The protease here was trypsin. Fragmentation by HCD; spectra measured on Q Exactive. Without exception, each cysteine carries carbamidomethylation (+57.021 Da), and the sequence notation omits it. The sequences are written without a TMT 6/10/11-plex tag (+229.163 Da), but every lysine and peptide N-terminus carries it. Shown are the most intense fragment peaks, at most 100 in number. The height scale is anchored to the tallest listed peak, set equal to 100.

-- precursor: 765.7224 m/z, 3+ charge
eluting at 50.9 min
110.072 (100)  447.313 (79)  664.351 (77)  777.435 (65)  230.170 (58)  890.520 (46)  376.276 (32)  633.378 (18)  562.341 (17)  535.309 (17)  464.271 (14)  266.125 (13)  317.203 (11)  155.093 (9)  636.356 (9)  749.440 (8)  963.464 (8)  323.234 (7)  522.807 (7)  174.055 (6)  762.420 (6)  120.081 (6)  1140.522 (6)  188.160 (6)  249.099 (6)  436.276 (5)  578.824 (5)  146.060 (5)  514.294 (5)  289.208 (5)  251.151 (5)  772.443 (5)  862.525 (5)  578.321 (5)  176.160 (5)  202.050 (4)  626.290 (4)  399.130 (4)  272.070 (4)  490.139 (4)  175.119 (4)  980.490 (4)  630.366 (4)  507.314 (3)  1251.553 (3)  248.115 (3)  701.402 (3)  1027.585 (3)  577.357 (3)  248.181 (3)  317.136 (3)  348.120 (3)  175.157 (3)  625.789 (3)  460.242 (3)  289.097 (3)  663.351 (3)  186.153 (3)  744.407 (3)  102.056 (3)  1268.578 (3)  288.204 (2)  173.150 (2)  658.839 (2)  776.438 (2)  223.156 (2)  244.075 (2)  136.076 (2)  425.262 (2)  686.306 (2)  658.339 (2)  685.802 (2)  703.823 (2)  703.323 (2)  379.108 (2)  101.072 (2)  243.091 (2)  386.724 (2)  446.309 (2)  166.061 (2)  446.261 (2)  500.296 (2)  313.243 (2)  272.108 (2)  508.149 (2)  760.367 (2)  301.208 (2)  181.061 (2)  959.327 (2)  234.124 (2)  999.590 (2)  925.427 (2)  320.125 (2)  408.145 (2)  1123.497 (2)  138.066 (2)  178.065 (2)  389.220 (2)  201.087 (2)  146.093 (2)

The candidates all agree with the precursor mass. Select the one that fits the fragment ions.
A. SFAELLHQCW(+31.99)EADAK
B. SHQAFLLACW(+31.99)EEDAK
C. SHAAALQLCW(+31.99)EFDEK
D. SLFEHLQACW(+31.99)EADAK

Final answer: A, SFAELLHQCW(+31.99)EADAK.

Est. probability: 90%
Labelled peaks:
ion	m/z
immonium Q	101.072
immonium E	102.056
immonium H	110.072
immonium F	120.081
internal AE	201.087
internal LH-CO	223.156
intact tag	230.170
internal LH	251.151
internal HQ	266.125
internal QC	289.097
a1	289.208
b1	317.203
internal W(+31.99)E-CO	320.125
internal W(+31.99)E	348.120
y1	376.276
internal CW(+31.99)	379.108
a2	436.276
b2-H2O	446.261
y2	447.313
b2	464.271
internal CW(+31.99)E-H2O	490.139
a3	507.314
internal CW(+31.99)E	508.149
b7²⁺	514.294
b3	535.309
y3	562.341
b8²⁺	578.321
b8²⁺ 13C	578.824
y8-H2O²⁺	625.789
y8-H2O²⁺ 13C	626.290
y4	633.378
a4	636.356
b9²⁺	658.339
b9²⁺ 13C	658.839
b4	664.351
y9²⁺	703.323
y9²⁺ 13C	703.823
y5-H2O	744.407
a5	749.440
y5	762.420
b5	777.435
a6	862.525
b6	890.520
y6-NH3	963.464
y6	980.490
a7	999.590
b7	1027.585
y7-NH3	1123.497
y7	1140.522
y8-NH3	1251.553
y8	1268.578